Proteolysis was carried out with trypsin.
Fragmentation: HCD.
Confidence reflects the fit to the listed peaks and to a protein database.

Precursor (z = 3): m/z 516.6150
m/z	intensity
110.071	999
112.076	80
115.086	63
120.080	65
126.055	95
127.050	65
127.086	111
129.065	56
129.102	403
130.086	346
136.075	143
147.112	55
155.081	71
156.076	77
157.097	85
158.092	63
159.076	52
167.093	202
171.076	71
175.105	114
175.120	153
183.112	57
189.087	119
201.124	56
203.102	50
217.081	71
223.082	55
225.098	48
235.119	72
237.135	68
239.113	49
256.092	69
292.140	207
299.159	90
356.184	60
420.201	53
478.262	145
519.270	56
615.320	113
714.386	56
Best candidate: TTPH[Carbamidomethyl]QVLVHTTTR (0.20); else [Carbamidomethyl]-TTPHQVLVHTTTR (0.15)
Marked peaks (first sequence): y1 175.120, y4 478.262, y5 615.320, y6 714.386, b2 203.102, y1-NH3 158.092, y5-H2O^2 299.159, a2 175.105, internal PH[Carbamidomethyl]Q 420.201, internal PH[Carbamidomethyl]QV 519.270, imm(H) 110.071